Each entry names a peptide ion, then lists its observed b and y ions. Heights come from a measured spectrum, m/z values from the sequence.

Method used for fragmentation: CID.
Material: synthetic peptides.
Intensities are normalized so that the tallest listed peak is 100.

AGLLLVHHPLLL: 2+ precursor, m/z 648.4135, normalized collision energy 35
242.150:4.0 b3
245.186:2.0 y2
355.234:5.0 b4
421.256:1.0 b8(2+)
455.323:11.0 y4
468.318:7.0 b5
469.782:5.0 b9(2+)
471.300:1.0 y8(2+)
526.324:72.0 b10(2+)
527.842:7.0 y9(2+)
567.386:6.0 b6
582.866:100.0 b11(2+)
584.384:7.0 y10(2+)
592.382:7.0 y5
612.895:3.0 y11(2+)
704.445:8.0 b7
729.441:15.0 y6
828.509:17.0 y7
841.504:26.0 b8
938.557:1.0 b9
941.593:14.0 y8
1051.641:6.0 b10
1054.677:2.0 y9

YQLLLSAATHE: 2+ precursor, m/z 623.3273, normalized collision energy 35
285.119:4.0 y2
292.129:49.0 b2
386.167:6.0 y3
405.213:34.0 b3
457.204:16.0 y4
477.766:2.0 y9(2+)
518.297:30.0 b4
528.241:24.0 y5
541.796:7.0 y10(2+)
549.801:22.0 b10(2+)
615.273:46.0 y6
631.381:8.0 b5
718.413:9.0 b6
728.357:66.0 y7
789.451:9.0 b7
841.441:52.0 y8
860.488:4.0 b8
954.525:100.0 y9
961.535:3.0 b9
1082.584:1.0 y10
1098.594:3.0 b10

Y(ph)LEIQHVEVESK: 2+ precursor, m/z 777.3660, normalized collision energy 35
234.145:17.0 y2
345.687:20.0 y6(2+)
357.121:92.0 b2
363.187:22.0 y3
414.217:3.0 y7(2+)
432.686:1.0 b6(2+)
462.256:38.0 y4
478.246:3.0 y8(2+)
482.220:2.0 b7(2+)
486.164:21.0 b3
534.788:16.0 y9(2+)
546.742:6.0 b8(2+)
591.298:50.0 y5
596.276:5.0 b9(2+)
599.248:56.0 b4
655.851:19.0 y11(2+)
660.797:22.0 b10(2+)
690.367:36.0 y6
704.313:11.0 b11(2+)
727.306:33.0 b5
827.426:100.0 y7
864.365:29.0 b6
955.484:75.0 y8
963.434:47.0 b7
1068.568:70.0 y9
1092.476:54.0 b8
1191.545:60.0 b9
1197.611:15.0 y10
1320.587:85.0 b10
1407.619:10.0 b11

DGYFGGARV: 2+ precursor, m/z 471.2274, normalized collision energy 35
173.056:2.0 b2
274.187:6.0 y2
303.672:6.0 y6(2+)
336.119:32.0 b3
345.224:5.0 y3
385.203:16.0 y7(2+)
402.246:23.0 y4
412.688:40.0 b8(2+)
413.714:12.0 y8(2+)
459.267:100.0 y5
483.187:19.0 b4
540.209:8.0 b5
597.230:1.0 b6
606.336:76.0 y6
668.267:3.0 b7
769.399:4.0 y7
824.369:6.0 b8
826.421:2.0 y8

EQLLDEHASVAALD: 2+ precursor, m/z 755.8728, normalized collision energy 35
247.129:11.0 y2
258.108:1.0 b2
318.166:6.0 y3
371.193:3.0 b3
389.203:13.0 y4
484.277:2.0 b4
488.271:3.0 y5
512.241:1.0 b9(2+)
561.775:3.0 b10(2+)
575.304:2.0 y6
597.293:16.0 b11(2+)
599.304:4.0 b5
627.322:1.0 y12(2+)
632.812:100.0 b12(2+)
646.341:3.0 y7
689.354:63.0 b13(2+)
691.352:2.0 y13(2+)
728.346:4.0 b6
783.400:2.0 y8
865.405:2.0 b7
912.442:4.0 y9
936.442:4.0 b8
1023.474:6.0 b9
1027.469:9.0 y10
1122.543:27.0 b10
1140.553:4.0 y11
1193.580:24.0 b11
1253.637:4.0 y12
1264.617:31.0 b12

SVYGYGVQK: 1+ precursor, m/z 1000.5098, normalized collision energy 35
374.240:7.0 y3
407.193:3.0 b4
431.261:32.0 y4
570.256:5.0 b5
594.325:26.0 y5
627.277:6.0 b6
651.346:56.0 y6
726.346:12.0 b7
814.409:100.0 y7
854.404:7.0 b8
913.478:1.0 y8

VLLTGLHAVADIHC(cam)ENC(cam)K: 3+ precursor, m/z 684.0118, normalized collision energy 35
213.160:4.0 b2
326.244:2.0 b3
421.186:2.0 y3
424.163:9.0 y6(2+)
427.292:2.0 b4
480.705:54.0 y7(2+)
484.313:2.0 b5
545.816:6.0 b11(2+)
550.229:3.0 y4
573.737:3.0 y9(2+)
597.397:7.0 b6
602.358:2.0 b12(2+)
623.271:4.0 y10(2+)
658.790:19.0 y11(2+)
670.888:9.0 b13(2+)
710.260:17.0 y5
727.319:18.0 y12(2+)
734.456:2.0 b7
750.903:1.0 b14(2+)
783.861:7.0 y13(2+)
805.493:2.0 b8
812.372:33.0 y14(2+)
815.424:2.0 b15(2+)
847.319:6.0 y6
862.896:63.0 y15(2+)
872.446:1.0 b16(2+)
904.561:2.0 b9
919.438:100.0 y16(2+)
952.461:4.0 b17(2+)
960.403:3.0 y7
975.599:5.0 b10
975.980:2.0 y17(2+)
1075.430:2.0 y8
1090.625:25.0 b11
1146.467:2.0 y9
1203.710:4.0 b12
1245.535:2.0 y10
1316.572:1.0 y11

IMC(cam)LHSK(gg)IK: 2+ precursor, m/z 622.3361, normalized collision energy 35
245.132:7.0 b2
260.197:5.0 y2
363.716:6.0 y5(2+)
405.162:32.0 b3
492.741:5.0 b7(2+)
500.274:100.0 y7(2+)
502.335:14.0 y3
518.247:5.0 b4
549.283:5.0 b8(2+)
565.794:94.0 y8(2+)
589.367:66.0 y4
655.305:23.0 b5
726.426:63.0 y5
742.337:6.0 b6
839.510:32.0 y6
984.475:10.0 b7
999.540:42.0 y7
1097.559:26.0 b8
1130.581:2.0 y8

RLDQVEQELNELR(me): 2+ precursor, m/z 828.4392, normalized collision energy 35
270.192:4.0 b2
302.219:37.0 y2
385.219:78.0 b3
431.261:3.0 y3
499.749:3.0 b8(2+)
513.278:7.0 b4
545.304:4.0 y4
556.291:2.0 b9(2+)
612.346:13.0 b5
613.312:5.0 b10(2+)
658.388:32.0 y5
677.833:19.0 b11(2+)
693.847:4.0 y11(2+)
734.376:2.0 b12(2+)
741.389:45.0 b6
750.389:2.0 y12(2+)
787.431:6.0 y6
869.448:12.0 b7
915.489:34.0 y7
998.490:37.0 b8
1044.532:13.0 y8
1111.574:18.0 b9
1143.600:11.0 y9
1225.617:13.0 b10
1271.659:95.0 y10
1354.660:100.0 b11
1386.686:13.0 y11
1467.744:38.0 b12
1499.770:6.0 y12

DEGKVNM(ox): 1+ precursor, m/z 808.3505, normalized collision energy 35
245.077:2.0 b2
280.096:3.0 y2
302.098:3.0 b3
379.165:6.0 y3
430.193:34.0 b4
507.260:8.0 y4
529.262:100.0 b5
564.281:42.0 y5
643.305:47.0 b6
693.324:45.0 y6

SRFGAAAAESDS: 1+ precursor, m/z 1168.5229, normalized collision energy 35
590.305:1.0 b6
661.342:1.0 b7
732.379:2.0 b8
861.421:19.0 b9
948.453:2.0 b10
1063.480:100.0 b11
1081.491:18.0 y11

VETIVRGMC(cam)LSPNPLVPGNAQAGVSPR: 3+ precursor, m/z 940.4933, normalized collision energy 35
359.204:4.0 y3
458.272:2.0 y4
515.294:1.0 y5
527.275:20.0 y11(2+)
542.318:1.0 b5
576.810:4.0 y12(2+)
586.331:4.0 y6
681.878:7.0 y14(2+)
698.420:3.0 b6
714.389:4.0 y7
729.366:2.0 b13(2+)
738.900:1.0 y15(2+)
755.441:6.0 b7
777.892:3.0 b14(2+)
785.426:4.0 y8
787.426:16.0 y16(2+)
830.942:8.0 y17(2+)
834.434:16.0 b15(2+)
883.968:78.0 b16(2+)
886.482:7.0 b8
887.484:4.0 y18(2+)
899.469:6.0 y9
932.495:5.0 b17(2+)
956.491:3.0 y10
961.005:15.0 b18(2+)
967.499:2.0 y19(2+)
1018.027:6.0 b19(2+)
1033.020:1.0 y20(2+)
1046.512:2.0 b9
1053.544:100.0 y11
1061.530:2.0 y21(2+)
1117.575:5.0 b21(2+)
1139.581:2.0 y22(2+)
1152.612:8.0 y12
1159.596:8.0 b10
1181.604:2.0 b23(2+)
1231.138:5.0 b24(2+)
1245.657:1.0 y24(2+)
1246.628:8.0 b11
1265.696:2.0 y13
1274.654:3.0 b25(2+)
1296.181:8.0 y25(2+)
1323.181:3.0 b26(2+)
1362.749:2.0 y14
1457.724:4.0 b13
1766.929:8.0 b16